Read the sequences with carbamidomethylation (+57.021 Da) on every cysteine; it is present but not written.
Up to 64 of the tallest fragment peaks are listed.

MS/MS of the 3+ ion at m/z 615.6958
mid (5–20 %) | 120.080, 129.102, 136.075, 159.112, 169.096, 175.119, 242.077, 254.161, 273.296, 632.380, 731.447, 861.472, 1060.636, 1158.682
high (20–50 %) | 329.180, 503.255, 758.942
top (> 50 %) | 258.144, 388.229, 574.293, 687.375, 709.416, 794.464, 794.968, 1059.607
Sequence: SGLAVPRPLPAVIADAAAR
Match confidence: 0.90
Elemental formula: C82H141N25O23 | Precursor error: +1.3 ppm | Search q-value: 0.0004 | Measured neutral mass: 1844.066 Da
Labelled peaks:
169.096 → PA internal
175.119 → y1
254.161 → PR internal
258.144 → b3
329.180 → b4
388.229 → y4
503.255 → y5
574.293 → y6
687.375 → y7
709.416 → y14++
758.942 → y15++
794.464 → y16++
794.968 → y16++ iso1
1158.682 → b12

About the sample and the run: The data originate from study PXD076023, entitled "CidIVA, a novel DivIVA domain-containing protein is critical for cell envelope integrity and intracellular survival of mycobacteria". Sample conditions: organism: Mycobacterium smegmatis; material: cell lysate immunoprecipitate; treatment: anti-FLAG pull-down; time: 12 h growth. Digested with trypsin. Spectra were recorded on orbitrap using HCD fragmentation.